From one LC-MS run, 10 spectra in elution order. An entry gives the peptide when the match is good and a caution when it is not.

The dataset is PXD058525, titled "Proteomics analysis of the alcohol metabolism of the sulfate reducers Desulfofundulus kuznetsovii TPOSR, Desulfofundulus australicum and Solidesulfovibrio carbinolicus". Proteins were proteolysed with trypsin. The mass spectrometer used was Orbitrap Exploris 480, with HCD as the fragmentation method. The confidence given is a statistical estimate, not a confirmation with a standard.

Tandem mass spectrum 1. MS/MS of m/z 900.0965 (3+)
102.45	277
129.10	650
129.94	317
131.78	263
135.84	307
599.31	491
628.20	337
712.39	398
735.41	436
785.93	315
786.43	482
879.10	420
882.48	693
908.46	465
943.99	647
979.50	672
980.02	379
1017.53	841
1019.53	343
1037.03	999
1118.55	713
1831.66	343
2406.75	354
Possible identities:
* ISDM[+15.9949]YDAAEDTPQ[+0.9840]VKPDGTLTQSAK	less likely
Peaks accounted for: 1037.03 y20(2+) | 1017.53 y10 | 1118.55 y21(2+) | 979.50 y19(2+) | 129.10 y1-18 | 943.99 y18(2+) | 786.43 y15(2+) | 908.46 y17(2+)

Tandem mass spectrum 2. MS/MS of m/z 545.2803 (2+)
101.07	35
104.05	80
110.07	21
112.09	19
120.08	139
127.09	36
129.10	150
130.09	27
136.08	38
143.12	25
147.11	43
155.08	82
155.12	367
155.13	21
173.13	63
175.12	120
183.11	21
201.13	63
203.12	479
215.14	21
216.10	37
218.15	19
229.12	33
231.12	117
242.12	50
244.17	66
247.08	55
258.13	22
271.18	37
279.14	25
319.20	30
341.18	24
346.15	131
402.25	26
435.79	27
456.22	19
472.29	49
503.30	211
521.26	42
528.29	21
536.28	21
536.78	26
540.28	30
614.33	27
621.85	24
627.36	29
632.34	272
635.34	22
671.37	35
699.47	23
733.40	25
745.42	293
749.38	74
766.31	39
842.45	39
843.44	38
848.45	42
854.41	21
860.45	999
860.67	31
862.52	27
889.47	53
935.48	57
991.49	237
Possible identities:
* PGSVDLSDTAK	highly likely
Peaks accounted for: 129.10 y1-18 | 155.08 b2 | 749.38 y7 | 201.13 y2-17 | 935.48 y9 | 242.12 b3 | 147.11 y1 | 848.45 y8 | 521.26 y5 | 127.09 a2 | 319.20 y3 | 130.09 y1-17 | 536.78 prec-18(2+) M+1 | 341.18 b4 | 854.41 b9-18 | 536.28 prec-18(2+) | 218.15 y2 | 456.22 b5

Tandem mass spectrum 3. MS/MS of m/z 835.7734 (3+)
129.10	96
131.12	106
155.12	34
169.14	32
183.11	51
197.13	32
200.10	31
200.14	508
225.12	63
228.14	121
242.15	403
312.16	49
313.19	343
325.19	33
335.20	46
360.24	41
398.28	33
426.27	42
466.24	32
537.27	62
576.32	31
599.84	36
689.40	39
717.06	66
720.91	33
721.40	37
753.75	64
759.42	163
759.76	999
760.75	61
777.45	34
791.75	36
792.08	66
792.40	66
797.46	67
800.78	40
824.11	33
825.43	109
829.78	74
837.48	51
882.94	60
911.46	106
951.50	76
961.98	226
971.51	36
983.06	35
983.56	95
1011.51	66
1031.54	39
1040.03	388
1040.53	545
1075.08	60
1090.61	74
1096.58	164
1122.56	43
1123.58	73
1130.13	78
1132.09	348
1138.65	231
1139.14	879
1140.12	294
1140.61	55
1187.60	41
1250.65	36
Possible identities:
* IQAIGVTGN[+0.9840]GDVKKDDILEAMSTK as its M+1 isotope	highly likely
Peaks accounted for: 1040.53 y20(2+) M+1 | 242.15 b2 | 1040.03 y20(2+) | 1132.09 y22(2+) | 313.19 b3 | 961.98 y18(2+) | 1096.58 y21(2+) | 825.43 y15(2+) | 911.46 y17(2+) | 129.10 y1-18 | 829.78 prec-17(3+) | 1123.58 y22-17(2+) | 1011.51 y19(2+) | 225.12 b2-17 | 537.27 y5 | 882.94 y16(2+) | 335.20 y3 | 1122.56 y10 | 426.27 b4 | 1187.60 y23-17(2+) | 1250.65 y11 | 398.28 a4 | 466.24 y4

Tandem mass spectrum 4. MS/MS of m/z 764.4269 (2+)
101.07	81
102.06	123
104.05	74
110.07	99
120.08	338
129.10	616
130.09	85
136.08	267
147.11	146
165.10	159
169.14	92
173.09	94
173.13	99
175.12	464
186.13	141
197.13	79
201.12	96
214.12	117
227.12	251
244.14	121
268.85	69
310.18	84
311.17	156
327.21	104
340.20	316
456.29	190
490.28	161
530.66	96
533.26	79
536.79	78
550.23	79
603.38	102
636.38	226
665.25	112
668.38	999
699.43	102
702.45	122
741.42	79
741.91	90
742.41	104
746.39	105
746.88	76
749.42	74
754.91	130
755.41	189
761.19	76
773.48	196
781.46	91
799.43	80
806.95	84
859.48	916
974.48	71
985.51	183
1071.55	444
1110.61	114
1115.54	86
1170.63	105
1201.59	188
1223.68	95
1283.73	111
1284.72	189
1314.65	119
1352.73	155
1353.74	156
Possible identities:
* SRLVPDLPTMLER as its M+1 isotope	almost certain
Peaks accounted for: 668.38 b6 | 859.48 y7 | 175.12 y1 | 1071.55 y9 | 340.20 b3-17 | 227.12 b2-17 | 456.29 b4 | 755.41 prec-17(2+) | 1284.72 y11 M+1 | 490.28 b9(2+) | 1353.74 b12 M+1 | 1352.73 b12 | 754.91 prec-18(2+) | 102.06 immonium E | 244.14 b2 | 1110.61 b10 | 1283.73 y11 | 1170.63 y10 | 746.39 y6 | 1223.68 b11 | 169.14 VP-28 internal | 781.46 b7 | 197.13 VP internal | 104.05 immonium M | 974.48 y8

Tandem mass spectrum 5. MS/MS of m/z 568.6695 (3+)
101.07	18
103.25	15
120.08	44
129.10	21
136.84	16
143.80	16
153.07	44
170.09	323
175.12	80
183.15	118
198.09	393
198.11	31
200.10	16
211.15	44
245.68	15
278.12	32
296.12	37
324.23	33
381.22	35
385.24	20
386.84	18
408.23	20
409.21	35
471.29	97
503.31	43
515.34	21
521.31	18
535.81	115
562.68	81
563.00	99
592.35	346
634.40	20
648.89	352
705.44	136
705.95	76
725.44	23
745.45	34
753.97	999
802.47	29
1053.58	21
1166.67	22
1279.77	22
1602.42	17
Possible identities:
* QS[-18.0106]PIILEAQQVIARR	highly likely
Peaks accounted for: 753.97 y13(2+) | 198.09 b2 | 648.89 y11(2+) | 592.35 y10(2+) | 170.09 a2 | 705.44 y12(2+) | 183.15 PI-28 internal | 535.81 y9(2+) | 563.00 prec-17(3+) | 471.29 y8(2+) | 562.68 prec-18(3+) | 175.12 y1 | 211.15 PI internal | 745.45 y13-17(2+) | 324.23 PII internal | 278.12 b3-17 | 725.44 y6-17 | 1279.77 y11-17 | 1166.67 y10-17 | 1053.58 y9-17 | 515.34 y4 | 408.23 b4 | 385.24 y3-17 | 634.40 b6 | 521.31 b5 | 101.07 a1 | 200.10 AQ internal

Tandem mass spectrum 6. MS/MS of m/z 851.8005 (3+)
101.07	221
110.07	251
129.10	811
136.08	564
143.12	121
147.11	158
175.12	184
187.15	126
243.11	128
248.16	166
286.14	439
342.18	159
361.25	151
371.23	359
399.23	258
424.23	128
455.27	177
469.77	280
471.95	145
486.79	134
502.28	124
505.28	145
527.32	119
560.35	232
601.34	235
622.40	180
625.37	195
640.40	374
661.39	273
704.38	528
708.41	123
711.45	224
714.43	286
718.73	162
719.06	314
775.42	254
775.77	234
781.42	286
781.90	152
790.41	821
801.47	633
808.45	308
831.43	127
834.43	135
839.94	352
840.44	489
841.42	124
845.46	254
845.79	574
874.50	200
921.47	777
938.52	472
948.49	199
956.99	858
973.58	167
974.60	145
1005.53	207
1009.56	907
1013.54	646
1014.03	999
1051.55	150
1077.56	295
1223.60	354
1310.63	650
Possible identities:
* LDGLKLAYVGDGNNIAHSIVNAAAR as its M+1 isotope	almost certain
Peaks accounted for: 1014.03 y20(2+) M+1 | 1009.56 y10 | 956.99 y19(2+) | 790.41 y16(2+) | 921.47 y18(2+) | 1013.54 y20(2+) | 801.47 y8 | 845.79 prec-17(3+) | 136.08 immonium Y | 704.38 y14(2+) | 840.44 y17(2+) M+1 | 938.52 y9 | 286.14 b3 | 640.40 b6 | 371.23 a4 | 839.94 y17(2+) | 1077.56 y21(2+) | 714.43 y7 | 469.77 y9(2+) | 399.23 b4 | 845.46 prec-18(3+) | 775.42 y23(3+) | 110.07 immonium H | 601.34 y6 | 711.45 b7 | 874.50 b8 | 948.49 y19-17(2+) | 175.12 y1 | 622.40 b6-18 | 973.58 b9 | 342.18 NNI internal | 781.90 y16-17(2+) | 505.28 y10(2+) | 831.43 y17-17(2+) | 502.28 y5 | 527.32 b5

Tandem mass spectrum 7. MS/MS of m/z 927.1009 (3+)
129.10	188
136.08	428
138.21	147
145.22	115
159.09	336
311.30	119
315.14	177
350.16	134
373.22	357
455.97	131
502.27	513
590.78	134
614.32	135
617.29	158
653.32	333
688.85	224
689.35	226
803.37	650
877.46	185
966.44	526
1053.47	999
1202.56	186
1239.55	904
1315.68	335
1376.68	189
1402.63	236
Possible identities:
* TPETGKVYSVNEAYWSYWDEPTR as its M+1 isotope	highly likely
Peaks accounted for: 1053.47 y8 | 1239.55 y9 | 803.37 y6 | 966.44 y7 | 502.27 y4 | 136.08 immonium Y | 373.22 y3 | 159.09 immonium W | 653.32 b12(2+) | 1402.63 y10 | 689.35 b13(2+) M+1 | 688.85 b13(2+) | 1376.68 b13 | 617.29 y5 | 614.32 b6

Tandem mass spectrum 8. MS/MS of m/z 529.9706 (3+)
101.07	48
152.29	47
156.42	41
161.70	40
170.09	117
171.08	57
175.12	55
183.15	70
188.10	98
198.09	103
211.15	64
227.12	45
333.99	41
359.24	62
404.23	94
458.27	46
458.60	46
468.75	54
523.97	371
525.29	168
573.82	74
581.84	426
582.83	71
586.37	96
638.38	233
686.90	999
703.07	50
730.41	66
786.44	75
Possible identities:
* QSPIILEAQQVIAR and a sodium ion in place of a proton (+21.982 Da), position not fixed by the fragments	highly likely
Peaks accounted for: 686.90 y12(2+) | 581.84 y10(2+) | 523.97 prec-18(3+) | 638.38 y11(2+) | 525.29 y9(2+) | 198.09 b2-18 | 188.10 a2 | 586.37 y5 | 730.41 y13(2+) | 359.24 y3 | 175.12 y1 | 468.75 y8(2+) | 101.07 a1 | 458.60 y12(3+) M+1 | 458.27 y12(3+)

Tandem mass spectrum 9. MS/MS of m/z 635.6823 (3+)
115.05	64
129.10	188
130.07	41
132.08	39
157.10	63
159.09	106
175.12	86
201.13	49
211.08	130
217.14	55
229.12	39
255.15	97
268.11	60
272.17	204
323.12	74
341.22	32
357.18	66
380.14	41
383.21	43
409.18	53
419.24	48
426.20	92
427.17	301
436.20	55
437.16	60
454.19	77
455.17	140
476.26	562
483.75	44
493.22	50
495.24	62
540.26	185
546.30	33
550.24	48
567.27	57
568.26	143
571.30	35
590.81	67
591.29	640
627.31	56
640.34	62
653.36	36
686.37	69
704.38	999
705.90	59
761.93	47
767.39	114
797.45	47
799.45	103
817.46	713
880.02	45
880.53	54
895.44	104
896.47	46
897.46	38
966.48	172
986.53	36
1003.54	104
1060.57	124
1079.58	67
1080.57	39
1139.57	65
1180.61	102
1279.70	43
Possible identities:
* GVVEQLVTLAQT[-18.0106]DSVHAR	less likely
* GVVEQLVTLAQTD[-18.0106]SVHAR	less likely
* GVVEQLVTLAQTDS[-18.0106]VHAR	less likely
Localization is not certain.
Peaks accounted for for the leading candidate: 129.10 a2 | 966.48 y9 | 767.39 y7 | 895.44 y8 | 1180.61 y11 | 175.12 y1 | 590.81 y11(2+) | 1079.58 y10 | 157.10 b2 | 640.34 y12(2+) | 483.75 y9(2+) | 1279.70 y12 | 383.21 y3

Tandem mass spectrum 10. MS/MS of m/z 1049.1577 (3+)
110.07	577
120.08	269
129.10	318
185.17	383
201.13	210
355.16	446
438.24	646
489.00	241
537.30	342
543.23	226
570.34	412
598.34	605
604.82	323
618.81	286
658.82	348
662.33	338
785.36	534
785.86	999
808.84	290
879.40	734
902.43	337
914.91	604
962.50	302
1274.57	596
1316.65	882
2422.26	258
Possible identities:
* LVFTHPFEAGHSMDMGAPEQFFMVYQK as its M+1 isotope	highly likely
Peaks accounted for: 785.86 b14(2+) M+1 | 1316.65 y10 | 879.40 b16(2+) | 438.24 y3 | 598.34 b5 | 914.91 b17(2+) | 110.07 immonium H | 785.36 b14(2+) | 355.16 PEQ internal | 570.34 a5 | 185.17 a2 | 658.82 y10(2+) | 537.30 y4 | 662.33 b12(2+) | 129.10 y1-18 | 618.81 b11(2+) | 120.08 immonium F